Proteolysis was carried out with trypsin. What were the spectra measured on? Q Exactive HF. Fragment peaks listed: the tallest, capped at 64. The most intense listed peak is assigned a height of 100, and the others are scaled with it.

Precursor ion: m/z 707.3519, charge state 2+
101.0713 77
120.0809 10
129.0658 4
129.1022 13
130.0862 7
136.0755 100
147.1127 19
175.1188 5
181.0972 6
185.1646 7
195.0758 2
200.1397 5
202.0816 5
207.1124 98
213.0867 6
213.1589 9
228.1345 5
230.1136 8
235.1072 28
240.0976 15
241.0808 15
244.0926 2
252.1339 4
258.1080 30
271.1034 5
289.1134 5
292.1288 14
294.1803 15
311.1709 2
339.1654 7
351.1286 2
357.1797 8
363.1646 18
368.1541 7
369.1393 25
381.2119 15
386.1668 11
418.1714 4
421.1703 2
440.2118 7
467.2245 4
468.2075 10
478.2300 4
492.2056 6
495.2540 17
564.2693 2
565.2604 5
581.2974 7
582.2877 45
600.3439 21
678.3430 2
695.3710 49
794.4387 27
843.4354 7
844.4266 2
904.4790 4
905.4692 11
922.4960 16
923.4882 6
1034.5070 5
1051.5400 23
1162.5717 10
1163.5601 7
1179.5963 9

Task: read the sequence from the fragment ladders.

The precursor appears at m/z 707.3519 with charge 2+; its neutral mass is 1412.689 Da.

Stepping through the y ions from the C-terminus, beginning from water plus a proton (19.018):
y1 147.1127: +128.0949 = K
y2 294.1803: +147.0676 = F
y3 381.2119: +87.0316 = S
y4 495.2540: +114.0421 = N
y5 582.2877: +87.0337 = S
y6 695.3710: +113.0833 = L/I
y7 794.4387: +99.0677 = V
y8 922.4960: +128.0573 = Q
y9 1051.5400: +129.0440 = E
y10 1179.5963: +128.0563 = Q
Beyond the last y ion, up to the whole peptide (MH+): 234.10 = maybe A + Y, or F + S, or H + P; order not shown

Take a proton (1.007) as the start and read the b series from the N-terminus:
b2 235.1072: +234.0999 = maybe A + Y, or F + S, or H + P; order not shown
b3 363.1646: +128.0574 = Q
b4 492.2056: +129.0410 = E

These singly charged ions give only part of the sequence: <234.0999>QEQVLSNSFK. Mass does not tell L from I, so L stands for either.

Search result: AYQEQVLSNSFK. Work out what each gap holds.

The gap of 234.0999 is AY, calculated 234.100.
Whole peptide: calculated 1412.694 Da, measured 1412.689.

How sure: near certain
Interpreted peaks: 136.0755 = Y immonium, 207.1124 = a2, 101.0713 = Q immonium, 695.3710 = y6, 582.2877 = y5, 258.1080 = QE internal, 235.1072 = b2, 794.4387 = y7, 1051.5400 = y9, 147.1127 = y1, 363.1646 = b3, 495.2540 = y4, 922.4960 = y8, 381.2119 = y3, 240.0976 = QE-H2O internal, 294.1803 = y2, 292.1288 = YQ internal, 129.1022 = y1-H2O, 386.1668 = QEQ internal, 905.4692 = y8-NH3, 120.0809 = F immonium, 1162.5717 = y10-NH3, 1179.5963 = y10, 213.1589 = VL internal, 230.1136 = QE-CO internal, 368.1541 = QEQ-H2O internal, 130.0862 = y1-NH3, 581.2974 = y10-H2O 2+, 185.1646 = VL-CO internal, 492.2056 = b4, 289.1134 = SNS internal, 228.1345 = QV internal, 200.1397 = QV-CO internal, 271.1034 = SNS-H2O internal, 202.0816 = SN internal, 1034.5070 = y9-NH3, 565.2604 = y5-NH3, 904.4790 = y8-H2O, 478.2300 = y4-NH3, 421.1703 = YQE internal, 678.3430 = y6-NH3